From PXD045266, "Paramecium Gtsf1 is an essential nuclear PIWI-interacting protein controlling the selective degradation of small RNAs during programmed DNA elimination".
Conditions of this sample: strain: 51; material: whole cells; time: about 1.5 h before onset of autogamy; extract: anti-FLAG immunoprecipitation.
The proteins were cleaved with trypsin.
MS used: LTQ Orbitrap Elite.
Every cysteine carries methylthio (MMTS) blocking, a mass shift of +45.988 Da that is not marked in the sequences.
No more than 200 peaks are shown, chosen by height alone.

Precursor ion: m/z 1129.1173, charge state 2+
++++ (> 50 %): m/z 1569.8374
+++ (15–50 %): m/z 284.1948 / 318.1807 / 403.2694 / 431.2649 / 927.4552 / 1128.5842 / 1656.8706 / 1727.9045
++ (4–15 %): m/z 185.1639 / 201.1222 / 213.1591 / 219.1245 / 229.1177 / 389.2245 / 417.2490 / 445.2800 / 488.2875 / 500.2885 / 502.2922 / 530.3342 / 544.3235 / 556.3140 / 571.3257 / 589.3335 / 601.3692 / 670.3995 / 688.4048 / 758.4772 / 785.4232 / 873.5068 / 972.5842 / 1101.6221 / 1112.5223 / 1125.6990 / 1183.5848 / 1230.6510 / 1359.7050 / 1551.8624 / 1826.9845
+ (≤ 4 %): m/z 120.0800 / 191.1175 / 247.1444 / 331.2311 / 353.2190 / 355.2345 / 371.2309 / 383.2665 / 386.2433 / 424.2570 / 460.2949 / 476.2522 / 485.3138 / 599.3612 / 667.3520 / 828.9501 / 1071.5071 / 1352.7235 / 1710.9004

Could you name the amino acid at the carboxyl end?
Lysine [K].

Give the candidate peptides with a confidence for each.
IVAFVASPIEEEVDTLVNLAK
Est. probability: 0.99
Competing matches: nothing close

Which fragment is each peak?
| m/z | ion |
|---|---|
| 120.08 | Imm-F |
| 185.16 | a2 |
| 201.12 | y2-NH3 |
| 213.16 | b2 |
| 229.12 | EV internal |
| 247.14 | FV internal |
| 284.19 | b3 |
| 318.18 | VAF internal |
| 331.23 | y3 |
| 403.27 | a4 |
| 417.25 | VAFV internal |
| 431.26 | b4 |
| 445.28 | y4 |
| 530.33 | b5 |
| 601.37 | b6 |
| 670.40 | b7-H2O |
| 688.40 | b7 |
| 758.48 | y7 |
| 785.42 | y14 2+ |
| 828.95 | y15 2+ |
| 873.51 | y8 |
| 972.58 | y9 |
| 1101.62 | y10 |
| 1230.65 | y11 |
| 1359.71 | y12 |
| 1569.84 | y14 |
| 1656.87 | y15 |
| 1710.90 | y16-NH3 |
| 1727.90 | y16 |
| 1826.98 | y17 |

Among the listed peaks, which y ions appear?
y3, y4, y7, y8, y9, y10, y11, y12, y14, y15, y16 and y17.

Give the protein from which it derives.
VWFA domain-containing protein (POCTA_138.1.T1450180, A0A8S1Y7W6, Paramecium octaurelia), residues 110 to 130.

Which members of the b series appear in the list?
b2, b3, b4, b5, b6 and b7.